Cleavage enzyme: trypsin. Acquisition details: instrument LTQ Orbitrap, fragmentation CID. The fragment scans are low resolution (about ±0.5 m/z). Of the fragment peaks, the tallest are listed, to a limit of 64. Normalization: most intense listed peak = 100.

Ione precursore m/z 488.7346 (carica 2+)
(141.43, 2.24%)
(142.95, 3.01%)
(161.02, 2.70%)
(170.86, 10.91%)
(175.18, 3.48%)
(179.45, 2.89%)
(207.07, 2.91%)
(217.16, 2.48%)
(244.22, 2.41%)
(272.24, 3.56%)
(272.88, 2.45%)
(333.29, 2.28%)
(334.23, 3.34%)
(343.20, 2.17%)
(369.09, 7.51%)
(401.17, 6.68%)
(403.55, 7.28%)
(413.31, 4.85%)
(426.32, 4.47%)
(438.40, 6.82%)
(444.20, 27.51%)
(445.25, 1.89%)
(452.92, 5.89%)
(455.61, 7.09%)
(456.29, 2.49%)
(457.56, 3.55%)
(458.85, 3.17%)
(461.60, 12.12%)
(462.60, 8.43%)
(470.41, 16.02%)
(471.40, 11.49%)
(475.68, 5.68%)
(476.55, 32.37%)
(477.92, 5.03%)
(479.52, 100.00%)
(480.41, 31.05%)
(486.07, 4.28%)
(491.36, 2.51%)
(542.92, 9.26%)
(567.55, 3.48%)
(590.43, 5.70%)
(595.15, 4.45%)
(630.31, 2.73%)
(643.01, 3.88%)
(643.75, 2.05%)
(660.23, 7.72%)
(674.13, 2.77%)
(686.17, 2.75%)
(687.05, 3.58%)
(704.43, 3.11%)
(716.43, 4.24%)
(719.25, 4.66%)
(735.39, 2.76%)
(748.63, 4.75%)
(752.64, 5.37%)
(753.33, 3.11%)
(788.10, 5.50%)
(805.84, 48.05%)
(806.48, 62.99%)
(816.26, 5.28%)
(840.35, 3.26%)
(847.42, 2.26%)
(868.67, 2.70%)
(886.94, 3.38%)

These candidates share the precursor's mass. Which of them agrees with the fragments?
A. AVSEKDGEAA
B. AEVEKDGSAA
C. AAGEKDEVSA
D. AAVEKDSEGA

A.

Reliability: 0.99
Annotation:
| m/z | ion |
|---|---|
| 590.43 | y6 |
| 806.48 | y8 |
| 630.31 | b6 |
| 272.24 | y3-18 |
| 479.52 | precursor-18(2+) |